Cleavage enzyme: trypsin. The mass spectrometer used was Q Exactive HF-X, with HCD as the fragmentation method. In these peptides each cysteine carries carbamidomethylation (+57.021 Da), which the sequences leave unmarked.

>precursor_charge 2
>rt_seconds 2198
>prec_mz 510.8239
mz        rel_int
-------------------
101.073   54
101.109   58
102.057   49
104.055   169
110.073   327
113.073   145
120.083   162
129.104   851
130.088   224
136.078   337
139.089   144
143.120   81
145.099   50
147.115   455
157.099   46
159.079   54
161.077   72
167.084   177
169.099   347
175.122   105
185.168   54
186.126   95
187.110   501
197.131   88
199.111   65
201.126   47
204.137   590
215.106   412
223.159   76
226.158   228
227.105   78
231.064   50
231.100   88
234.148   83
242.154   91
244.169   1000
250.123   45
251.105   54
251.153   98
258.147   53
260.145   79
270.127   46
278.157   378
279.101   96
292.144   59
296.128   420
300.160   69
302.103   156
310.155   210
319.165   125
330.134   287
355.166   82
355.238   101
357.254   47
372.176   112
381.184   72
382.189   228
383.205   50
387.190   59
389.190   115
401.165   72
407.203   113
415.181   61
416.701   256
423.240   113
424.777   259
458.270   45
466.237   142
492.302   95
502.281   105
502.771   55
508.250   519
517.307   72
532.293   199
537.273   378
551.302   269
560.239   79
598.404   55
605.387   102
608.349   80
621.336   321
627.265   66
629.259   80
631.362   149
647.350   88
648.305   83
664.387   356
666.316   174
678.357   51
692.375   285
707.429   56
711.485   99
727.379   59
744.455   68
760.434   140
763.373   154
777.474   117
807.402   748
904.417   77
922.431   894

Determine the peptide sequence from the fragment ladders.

With a charge of 2+, the precursor at m/z 510.8239 amounts to 1019.633 Da as a neutral molecule.

y ions: C-terminus first, starting mass water plus a proton (19.018):
y1 147.115: +128.097 = K
y2 244.169: +97.054 = P
y3 357.254: +113.085 = L/I
y5 598.404: +241.150 = a gap (could be L/I + Q, in either order)
y6 711.485: +113.081 = L/I
Difference between MH+ and the last y ion: 309.16 = a stretch of undetermined residues

b series | from N-terminus | start H+ (1.007):
b 310.155: +309.148 = a stretch of undetermined residues
b 423.240: +113.085 = L/I
b 551.302: +128.062 = Q
b 664.387: +113.085 = L/I
b 777.474: +113.087 = L/I
Delta (MH+ - H2O - last b): 225.16 = a gap (could be K + P, in either order)

These singly charged ions give only part of the sequence: [309.148 Da]LQLLPK. L stands for leucine or isoleucine, which have the same mass.

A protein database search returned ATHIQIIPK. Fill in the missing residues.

309.148 Da is ATH, whose residues add up to 309.144.
Its calculated mass is 1019.613 Da, and the precursor gives 1019.633.

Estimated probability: 0.99
Fragment matches:
244.169,y2
129.104,y1-H2O
147.115,y1
664.387,b6
110.073,imm(H)
551.302,b5
424.777,y7^2
226.158,y2-H2O
130.088,y1-NH3
310.155,b3
777.474,b7
423.240,b4
355.238,internal IQI
711.485,y6
492.302,internal HIQI
292.144,b3-H2O
101.109,imm(K)
598.404,y5
101.073,imm(Q)
145.099,a2
357.254,y3